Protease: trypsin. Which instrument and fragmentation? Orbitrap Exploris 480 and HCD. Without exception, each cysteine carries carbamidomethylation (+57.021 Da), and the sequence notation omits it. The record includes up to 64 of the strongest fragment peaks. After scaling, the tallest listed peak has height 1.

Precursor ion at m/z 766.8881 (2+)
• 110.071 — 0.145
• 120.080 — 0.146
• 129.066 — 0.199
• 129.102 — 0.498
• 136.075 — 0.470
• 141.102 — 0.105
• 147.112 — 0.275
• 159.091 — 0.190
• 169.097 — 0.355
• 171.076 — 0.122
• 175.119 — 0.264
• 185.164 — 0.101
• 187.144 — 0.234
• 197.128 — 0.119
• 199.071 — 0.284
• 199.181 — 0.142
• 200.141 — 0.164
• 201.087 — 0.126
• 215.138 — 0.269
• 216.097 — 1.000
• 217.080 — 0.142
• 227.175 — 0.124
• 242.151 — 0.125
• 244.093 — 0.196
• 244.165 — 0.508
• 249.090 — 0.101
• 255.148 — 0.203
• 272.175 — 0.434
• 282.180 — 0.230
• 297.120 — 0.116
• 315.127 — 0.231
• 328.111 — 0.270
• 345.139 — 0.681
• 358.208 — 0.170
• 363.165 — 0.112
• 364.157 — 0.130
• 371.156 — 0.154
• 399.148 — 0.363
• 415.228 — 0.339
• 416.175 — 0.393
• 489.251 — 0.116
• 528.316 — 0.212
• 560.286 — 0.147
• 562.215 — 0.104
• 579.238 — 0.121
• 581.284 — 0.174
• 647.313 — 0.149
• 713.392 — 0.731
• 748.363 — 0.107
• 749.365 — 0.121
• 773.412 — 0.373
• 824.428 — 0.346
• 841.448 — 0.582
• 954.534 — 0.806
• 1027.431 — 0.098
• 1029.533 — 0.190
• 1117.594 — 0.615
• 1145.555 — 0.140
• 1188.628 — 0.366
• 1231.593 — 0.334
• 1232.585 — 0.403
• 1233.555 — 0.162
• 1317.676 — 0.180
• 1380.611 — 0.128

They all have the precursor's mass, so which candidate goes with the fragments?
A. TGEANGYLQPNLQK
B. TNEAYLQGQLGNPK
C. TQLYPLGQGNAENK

(B)
Matched b and y ions per candidate: 1 for A, 15 for B and 2 for C.

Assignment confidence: 99%
Fragment assignments: {"b2": 216.097, "y9": 954.534, "y7": 713.392, "b3": 345.139, "y10": 1117.594, "y8": 841.448, "y2": 244.165, "y1-H2O": 129.102, "imm Y": 136.075, "b4": 416.175, "y11": 1188.628, "b4-NH3": 399.148, "y8-NH3": 824.428, "y4": 415.228, "b2-NH3": 199.071, "y1": 147.112, "b3-NH3": 328.111, "internal-NEA": 315.127, "y5": 528.316, "internal-NE": 244.093, "y12": 1317.676, "y3": 358.208, "internal-EA": 201.087, "internal-LQ": 242.151, "b5": 579.238, "internal-NEA-H2O": 297.120, "b5-NH3": 562.215}